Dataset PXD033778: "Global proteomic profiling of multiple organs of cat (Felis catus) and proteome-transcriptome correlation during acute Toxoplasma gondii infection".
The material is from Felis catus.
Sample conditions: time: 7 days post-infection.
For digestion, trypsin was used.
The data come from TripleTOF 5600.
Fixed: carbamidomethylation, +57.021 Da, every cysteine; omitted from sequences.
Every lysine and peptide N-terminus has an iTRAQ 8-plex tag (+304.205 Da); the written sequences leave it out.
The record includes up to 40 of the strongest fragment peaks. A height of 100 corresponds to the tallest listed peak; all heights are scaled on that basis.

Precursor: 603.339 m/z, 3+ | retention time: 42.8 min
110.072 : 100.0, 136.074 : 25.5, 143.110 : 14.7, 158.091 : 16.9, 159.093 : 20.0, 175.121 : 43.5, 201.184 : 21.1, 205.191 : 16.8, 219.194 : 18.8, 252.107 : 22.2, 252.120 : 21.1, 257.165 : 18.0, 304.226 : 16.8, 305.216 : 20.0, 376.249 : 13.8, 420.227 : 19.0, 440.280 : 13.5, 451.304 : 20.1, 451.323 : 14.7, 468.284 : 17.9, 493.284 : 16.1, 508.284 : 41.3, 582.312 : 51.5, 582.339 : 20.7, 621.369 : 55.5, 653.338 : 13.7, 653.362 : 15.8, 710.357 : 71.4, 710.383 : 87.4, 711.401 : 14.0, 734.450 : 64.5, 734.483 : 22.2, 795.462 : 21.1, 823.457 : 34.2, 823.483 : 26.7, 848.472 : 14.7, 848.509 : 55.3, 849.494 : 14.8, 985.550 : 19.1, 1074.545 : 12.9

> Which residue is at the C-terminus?
The residue is arginine (R).

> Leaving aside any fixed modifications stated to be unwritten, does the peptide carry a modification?
No.

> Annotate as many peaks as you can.
175.121 [y_1]; 508.284 [y_4]; 621.369 [y_5]; 734.450 [y_6]; 848.509 [y_7]; 985.550 [y_8]; 493.284 [y_8++]; 468.284 [b_1]; 582.312 [b_2]; 653.362 [b_3]; 710.383 [b_4]; 823.457 [b_5]; 1074.545 [b_7]; 158.091 [y_1-NH3]; 257.165 [y_2-NH3]; 420.227 [y_3-NH3]; 440.280 [a_1]; 795.462 [a_5]; 252.107 [internal HN]; 110.072 [H immonium]; 136.074 [Y immonium]

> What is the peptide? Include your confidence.
YNAGIHNLLAYVR
Posterior probability: 99%
Runners-up: -

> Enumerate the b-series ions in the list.
b1, b2, b3, b4, b5 and b7.

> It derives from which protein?
Interferon induced protein with tetratricopeptide repeats 1 (IFIT1, A0ABI7WC01), residues 64 to 76.

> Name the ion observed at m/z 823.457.
The ion at m/z 823.457 is b_5, corresponding to the first 5 residues (YNAGI), charge 1+.